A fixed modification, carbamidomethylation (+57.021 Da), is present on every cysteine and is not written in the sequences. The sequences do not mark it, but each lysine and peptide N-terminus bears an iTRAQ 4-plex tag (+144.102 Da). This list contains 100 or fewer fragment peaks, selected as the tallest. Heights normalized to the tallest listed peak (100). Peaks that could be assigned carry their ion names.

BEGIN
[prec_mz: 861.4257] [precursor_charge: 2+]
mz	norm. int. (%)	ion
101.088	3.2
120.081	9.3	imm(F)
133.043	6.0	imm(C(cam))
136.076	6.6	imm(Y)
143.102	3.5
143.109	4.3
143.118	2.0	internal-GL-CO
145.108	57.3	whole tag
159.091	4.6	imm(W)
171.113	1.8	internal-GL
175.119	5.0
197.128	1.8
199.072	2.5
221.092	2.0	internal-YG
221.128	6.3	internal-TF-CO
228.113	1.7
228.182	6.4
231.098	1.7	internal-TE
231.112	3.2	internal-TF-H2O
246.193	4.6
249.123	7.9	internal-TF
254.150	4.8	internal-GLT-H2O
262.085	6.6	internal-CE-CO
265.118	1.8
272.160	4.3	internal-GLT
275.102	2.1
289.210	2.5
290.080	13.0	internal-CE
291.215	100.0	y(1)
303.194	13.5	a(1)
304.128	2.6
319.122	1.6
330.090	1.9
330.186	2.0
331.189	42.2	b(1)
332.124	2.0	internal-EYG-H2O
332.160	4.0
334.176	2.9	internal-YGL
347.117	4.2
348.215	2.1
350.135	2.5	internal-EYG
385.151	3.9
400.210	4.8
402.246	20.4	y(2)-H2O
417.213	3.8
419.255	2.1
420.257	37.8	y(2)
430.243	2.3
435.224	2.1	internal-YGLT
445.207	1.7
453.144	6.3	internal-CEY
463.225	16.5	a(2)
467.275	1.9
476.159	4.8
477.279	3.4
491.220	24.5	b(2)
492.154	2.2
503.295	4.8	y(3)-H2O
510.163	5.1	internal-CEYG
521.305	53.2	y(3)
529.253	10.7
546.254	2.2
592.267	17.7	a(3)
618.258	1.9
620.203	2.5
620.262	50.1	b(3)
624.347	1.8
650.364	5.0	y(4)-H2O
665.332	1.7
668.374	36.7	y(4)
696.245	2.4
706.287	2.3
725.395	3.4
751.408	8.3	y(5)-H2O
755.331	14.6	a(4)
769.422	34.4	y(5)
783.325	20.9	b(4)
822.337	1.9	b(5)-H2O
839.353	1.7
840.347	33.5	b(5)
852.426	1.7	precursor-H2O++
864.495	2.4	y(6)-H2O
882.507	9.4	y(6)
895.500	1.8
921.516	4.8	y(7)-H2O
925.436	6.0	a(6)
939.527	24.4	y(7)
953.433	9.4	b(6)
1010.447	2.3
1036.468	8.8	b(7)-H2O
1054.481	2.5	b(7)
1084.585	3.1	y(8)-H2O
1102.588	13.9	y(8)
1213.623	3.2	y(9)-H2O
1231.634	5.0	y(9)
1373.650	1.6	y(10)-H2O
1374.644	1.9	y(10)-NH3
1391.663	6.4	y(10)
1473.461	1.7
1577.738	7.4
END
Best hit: WCEYGLTFTEK
Probability correct: 0.99
Calculated mass: 1720.8374 Da; Mass error: -0.3 ppm; Cleavages seen: 10 of 10; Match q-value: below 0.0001; From protein: Non-selective voltage-gated ion channel VDAC2 (Vdac2, Q60930); Precursor neutral mass: 1720.837 Da; Order taken from the database: none

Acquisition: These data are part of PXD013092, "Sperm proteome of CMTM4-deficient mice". In terms of species, the sample is from Mus musculus. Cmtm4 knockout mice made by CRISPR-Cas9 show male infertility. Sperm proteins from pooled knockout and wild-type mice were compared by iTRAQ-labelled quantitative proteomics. Conditions of this sample: material: sperm; itraq mix: Cmtm4 knockout and wild type. Digestion enzyme: trypsin. Data acquired on Q Exactive.